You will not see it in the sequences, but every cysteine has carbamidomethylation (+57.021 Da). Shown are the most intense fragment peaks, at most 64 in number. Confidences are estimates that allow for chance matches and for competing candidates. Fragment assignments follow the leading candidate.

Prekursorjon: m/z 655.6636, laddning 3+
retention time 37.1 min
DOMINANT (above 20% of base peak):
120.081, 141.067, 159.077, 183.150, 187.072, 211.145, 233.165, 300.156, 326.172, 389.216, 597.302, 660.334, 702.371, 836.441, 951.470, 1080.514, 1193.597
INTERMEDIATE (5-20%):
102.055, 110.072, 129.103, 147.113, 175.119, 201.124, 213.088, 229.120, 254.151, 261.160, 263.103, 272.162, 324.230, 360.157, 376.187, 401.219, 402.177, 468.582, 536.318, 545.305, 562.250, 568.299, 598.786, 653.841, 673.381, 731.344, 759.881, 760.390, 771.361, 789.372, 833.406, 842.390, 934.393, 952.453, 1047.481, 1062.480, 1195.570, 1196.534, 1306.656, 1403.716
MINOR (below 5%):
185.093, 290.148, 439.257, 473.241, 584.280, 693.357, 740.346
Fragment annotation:
147.11,y1 +K
536.32,y5
673.38,y6 +H
836.44,y7 +Y
951.47,y8 +D
1080.51,y9 +E
1193.60,y10 +I
597.30,y10²⁺
653.84,y11²⁺ +I
1403.72,y12 +P
702.37,y12²⁺
759.88,y13²⁺ +D
833.41,y14²⁺ +F
187.07,b2 +AD
300.16,b3 +L
562.25,b5 +FD
129.10,y1-H2O
693.36,y12-H2O²⁺
159.08,a2
272.16,a3
183.15,internal PI-CO
185.09,internal DP-CO
201.12,internal DL-CO
211.15,internal PI
213.09,internal DP
229.12,internal DL
233.17,internal LF-CO
261.16,internal LF
263.10,internal FD
324.23,internal PII
326.17,internal DPI
360.16,internal FDP
376.19,internal DLF
439.26,internal DPII
473.24,internal LFDP
568.30,internal PIIED
102.06,immonium E
110.07,immonium H
120.08,immonium F
Candidate: ADLFDPIIEDYHGGFKK, confident
PTMs: none
Theoretical neutral mass: 1963.9680 Da
Error: +0.5 ppm
Explained intensity: 75%
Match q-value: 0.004
Residues whose order the peaks leave open: A1-D2, G13-K16

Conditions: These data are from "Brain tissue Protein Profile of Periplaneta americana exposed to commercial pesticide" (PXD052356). The sample was obtained from Periplaneta americana. Experimental condition: material: brain tissue; treatment: commercial pesticide (Laxman Rekha). Digestion enzyme: trypsin. The fragmentation method was HCD, and the measurements were made on Q Exactive.